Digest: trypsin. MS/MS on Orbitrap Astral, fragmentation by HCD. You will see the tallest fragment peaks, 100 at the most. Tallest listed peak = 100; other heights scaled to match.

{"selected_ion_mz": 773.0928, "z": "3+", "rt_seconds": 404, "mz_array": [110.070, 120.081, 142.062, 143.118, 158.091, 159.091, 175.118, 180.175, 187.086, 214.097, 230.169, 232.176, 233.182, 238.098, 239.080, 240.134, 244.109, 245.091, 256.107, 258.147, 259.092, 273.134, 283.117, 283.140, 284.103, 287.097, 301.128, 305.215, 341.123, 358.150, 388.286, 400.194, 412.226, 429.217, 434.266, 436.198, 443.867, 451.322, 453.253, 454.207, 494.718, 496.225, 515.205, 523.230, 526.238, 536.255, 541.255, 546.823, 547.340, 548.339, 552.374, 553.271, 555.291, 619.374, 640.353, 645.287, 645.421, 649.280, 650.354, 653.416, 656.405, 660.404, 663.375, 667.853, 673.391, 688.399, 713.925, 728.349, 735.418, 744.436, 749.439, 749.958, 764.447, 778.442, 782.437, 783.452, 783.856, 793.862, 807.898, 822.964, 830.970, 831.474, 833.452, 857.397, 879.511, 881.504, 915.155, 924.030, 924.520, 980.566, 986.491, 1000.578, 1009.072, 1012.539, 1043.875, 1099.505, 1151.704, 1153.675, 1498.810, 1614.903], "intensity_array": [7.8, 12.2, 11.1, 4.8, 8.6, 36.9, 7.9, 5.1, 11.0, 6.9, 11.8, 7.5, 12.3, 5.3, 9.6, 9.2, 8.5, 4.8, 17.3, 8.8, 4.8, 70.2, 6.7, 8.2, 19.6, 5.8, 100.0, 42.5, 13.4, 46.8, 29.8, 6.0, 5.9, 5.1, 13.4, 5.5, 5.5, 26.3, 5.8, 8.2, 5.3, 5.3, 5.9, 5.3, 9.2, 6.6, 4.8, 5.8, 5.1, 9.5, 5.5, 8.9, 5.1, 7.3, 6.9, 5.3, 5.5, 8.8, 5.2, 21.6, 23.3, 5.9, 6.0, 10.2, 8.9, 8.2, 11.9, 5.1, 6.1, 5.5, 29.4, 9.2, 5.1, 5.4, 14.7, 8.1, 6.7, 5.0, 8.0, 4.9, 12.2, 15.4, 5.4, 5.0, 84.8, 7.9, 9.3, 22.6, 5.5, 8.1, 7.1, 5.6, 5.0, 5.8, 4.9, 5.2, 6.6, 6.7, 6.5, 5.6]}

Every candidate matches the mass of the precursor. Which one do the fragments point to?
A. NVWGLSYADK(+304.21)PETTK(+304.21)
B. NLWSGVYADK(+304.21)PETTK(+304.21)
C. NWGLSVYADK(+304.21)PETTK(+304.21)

Candidate C. The b and y ion matches total 9 for A, 8 for B and 13 for C.

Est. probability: 0.99
Marked peaks:
159.091  imm W
240.134  internal GLS-H2O
244.109  internal WG
258.147  internal GLS
273.134  a2
283.117  b2-H2O
284.103  b2-NH3
301.128  b2
305.215  tag ion
341.123  b3-NH3
358.150  b3
451.322  y1
454.207  b4-NH3
548.339  internal DK(+304.21)
552.374  y2
619.374  internal ADK(+304.21)
653.416  y3
656.405  y6^2
713.925  y7^2
749.439  y8^2
764.447  y4-H2O
782.437  internal YADK(+304.21)
830.970  y9^2
831.474  y9^2 M+1
879.511  y5
924.030  y11^2
980.566  y12^2
1000.578  y13-NH3^2
1009.072  y13^2